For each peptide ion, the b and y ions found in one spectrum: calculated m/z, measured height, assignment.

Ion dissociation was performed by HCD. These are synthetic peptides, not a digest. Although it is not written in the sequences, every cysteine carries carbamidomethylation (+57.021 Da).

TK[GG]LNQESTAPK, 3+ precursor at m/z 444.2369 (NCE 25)
147.113	190	y1
208.629	10	y4++
244.166	460	y2
252.145	20	y5++
286.164	90	b4++
315.203	160	y3
344.193	180	b2
350.193	130	b5++
380.695	20	y7++
414.714	50	b6++
416.250	230	y4
457.277	110	b3
458.230	20	b7++
494.259	30	y9++
503.282	999	y5
571.320	190	b4
592.799	10	b10++
615.328	40	y10++
632.325	360	y6
699.378	210	b5
760.384	40	y7
828.421	30	b6

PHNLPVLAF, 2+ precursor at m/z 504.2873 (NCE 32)
166.086	999	y1
235.119	220	b2
237.123	420	y2
280.153	210	b5++
329.687	80	b6++
349.162	230	b3
386.229	80	b7++
462.246	609	b4
559.299	70	b5
658.367	999	b6
771.451	350	b7
842.488	110	b8

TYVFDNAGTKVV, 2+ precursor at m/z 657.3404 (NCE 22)
118.086	50	y1
217.155	190	y2
265.118	999	b2
345.250	80	y3
364.187	430	b3
446.297	30	y4
503.319	100	y5
511.255	50	b4
525.285	130	y10++
549.267	400	b10++
574.356	50	y6
598.801	430	b11++
606.817	30	y11++
626.282	40	b5
688.399	70	y7
740.325	20	b6
803.426	140	y8
811.362	40	b7
868.384	10	b8
950.494	460	y9
969.431	70	b9
1049.563	470	y10
1097.526	160	b10
1196.595	40	b11

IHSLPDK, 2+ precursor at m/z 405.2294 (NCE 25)
147.113	136	y1
251.150	407	b2
262.140	25	y2
338.182	62	b3
348.687	999	y6++
359.193	296	y3
451.266	37	b4
472.277	37	y4
559.309	579	y5
663.346	49	b6
696.367	99	y6